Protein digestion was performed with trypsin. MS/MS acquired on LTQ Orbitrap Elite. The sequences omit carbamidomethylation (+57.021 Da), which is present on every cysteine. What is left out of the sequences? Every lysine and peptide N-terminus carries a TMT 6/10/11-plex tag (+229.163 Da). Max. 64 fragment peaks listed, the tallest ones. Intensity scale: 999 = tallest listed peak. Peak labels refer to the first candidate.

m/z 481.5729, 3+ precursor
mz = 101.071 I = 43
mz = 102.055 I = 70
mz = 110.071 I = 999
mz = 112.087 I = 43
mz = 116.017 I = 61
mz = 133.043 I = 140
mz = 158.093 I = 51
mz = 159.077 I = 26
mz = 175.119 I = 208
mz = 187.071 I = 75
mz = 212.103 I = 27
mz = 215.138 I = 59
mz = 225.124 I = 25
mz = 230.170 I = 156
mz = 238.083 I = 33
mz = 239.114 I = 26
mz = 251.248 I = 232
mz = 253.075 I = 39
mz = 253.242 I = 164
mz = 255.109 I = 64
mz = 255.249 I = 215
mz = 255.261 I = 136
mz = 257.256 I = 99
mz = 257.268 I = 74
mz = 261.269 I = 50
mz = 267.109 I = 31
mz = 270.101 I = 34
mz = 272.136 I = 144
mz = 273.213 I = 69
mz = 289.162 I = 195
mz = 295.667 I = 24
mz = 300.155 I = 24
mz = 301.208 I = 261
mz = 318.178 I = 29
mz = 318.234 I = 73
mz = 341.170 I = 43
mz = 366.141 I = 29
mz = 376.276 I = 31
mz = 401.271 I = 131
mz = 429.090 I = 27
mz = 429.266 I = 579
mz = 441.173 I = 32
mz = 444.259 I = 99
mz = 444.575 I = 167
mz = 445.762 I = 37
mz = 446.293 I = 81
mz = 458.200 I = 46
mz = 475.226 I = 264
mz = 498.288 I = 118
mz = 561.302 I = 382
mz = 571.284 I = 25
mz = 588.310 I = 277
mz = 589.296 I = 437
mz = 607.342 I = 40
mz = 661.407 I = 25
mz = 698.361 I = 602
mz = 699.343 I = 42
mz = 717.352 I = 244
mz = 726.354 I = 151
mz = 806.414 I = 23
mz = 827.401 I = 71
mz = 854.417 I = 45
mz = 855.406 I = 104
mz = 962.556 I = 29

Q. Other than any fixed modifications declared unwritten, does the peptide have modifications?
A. No, there is none to report.

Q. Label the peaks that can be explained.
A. {"y1+ +R": 175.119, "y2+ +N": 289.162, "y4+ +GE": 475.226, "y5+ +L": 588.310, "y6+ +E": 717.352, "y7+ +H": 854.417, "b1+ +A": 301.208, "b2+ +Q": 429.266, "b3+ +C": 589.296, "b4+ +H": 726.354, "b5+ +E": 855.406, "y1-NH3+": 158.093, "y2-NH3+": 272.136, "y4-NH3+": 458.200, "y6-H2O+": 699.343, "b3-H2O+": 571.284, "a1+": 273.213, "a2+": 401.271, "a3+": 561.302, "a4+": 698.361, "a5+": 827.401, "int. GE-CO": 159.077, "int. GE": 187.071, "int. HE-CO": 239.114, "int. HE": 267.109, "int. ELG": 300.155, "immonium Q": 101.071, "immonium E": 102.055, "immonium H": 110.071, "immonium R-NH3": 112.087, "immonium C(cam)": 133.043, "intact tag": 230.170}

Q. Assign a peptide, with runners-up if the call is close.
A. AQCHELGENR
Confidence: very high

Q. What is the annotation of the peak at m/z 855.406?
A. For m/z 855.406, the assignment is b5+: the first 5 residues (AQCHE), charge 1+.

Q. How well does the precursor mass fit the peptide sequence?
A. Using the theoretical m/z of 481.5718, one obtains an error of +2.3 ppm.